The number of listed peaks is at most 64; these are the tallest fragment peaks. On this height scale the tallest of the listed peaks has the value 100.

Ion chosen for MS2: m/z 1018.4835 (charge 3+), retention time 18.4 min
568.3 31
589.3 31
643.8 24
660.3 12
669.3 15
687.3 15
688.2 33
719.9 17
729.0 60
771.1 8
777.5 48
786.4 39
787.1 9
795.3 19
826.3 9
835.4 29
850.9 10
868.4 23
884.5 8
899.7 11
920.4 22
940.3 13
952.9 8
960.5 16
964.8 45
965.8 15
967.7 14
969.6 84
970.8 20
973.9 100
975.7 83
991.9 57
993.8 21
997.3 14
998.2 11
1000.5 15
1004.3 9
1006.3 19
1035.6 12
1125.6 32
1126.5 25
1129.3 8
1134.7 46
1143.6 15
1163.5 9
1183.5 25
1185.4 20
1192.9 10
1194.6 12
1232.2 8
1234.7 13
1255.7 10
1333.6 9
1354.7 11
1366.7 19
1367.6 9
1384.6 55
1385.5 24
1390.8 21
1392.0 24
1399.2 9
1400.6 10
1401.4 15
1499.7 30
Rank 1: [+229.1629]-SASNVPSGK[+229.1629]ST[+79.9663]DEEEEAQTPQAPR - toss-up; [+229.1629]-SASNVPSGK[+229.1629]S[+79.9663]TDEEEEAQTPQAPR - long shot; [+229.1629]-SASNVPS[+79.9663]GK[+229.1629]STDEEEEAQTPQAPR - long shot
From protein: REST corepressor 3 (RCOR3, Q9P2K3)
Residues: 366-389
Ions assigned, assuming the first: 568.3 y5; 589.3 b4; 643.8 b9^2; 669.3 y6; 687.3 b10^2; 688.2 b5; 729.0 b11-H3PO4^2; 786.4 b12-H3PO4^2; 835.4 b12^2 or y15-H3PO4^2; 850.9 b13-H3PO4^2; 868.4 y8; 884.5 y15^2; 964.8 b14^2; 997.3 y9; 998.2 y9 M+1; 1129.3 b17^2; 1134.7 y19-H3PO4^2 or y18^2; 1183.5 y19^2; 1192.9 b18^2; 1194.6 b19-H3PO4^2; 1234.7 b19-H2O^2; 1255.7 y11; 1333.6 y22^2; 1384.6 y12; 1385.5 y12 M+1; 1392.0 b22^2; 1499.7 y13

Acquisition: Species of origin: Homo sapiens. Sample details: strain: HEK293T; material: cells; extract: phosphopeptide enrichment (Fe-NTA); fraction: 4. Digest: trypsin. Instrument and fragmentation method: Orbitrap Fusion Lumos, CID. Low-resolution MS/MS; allow 0.5 m/z on fragment masses.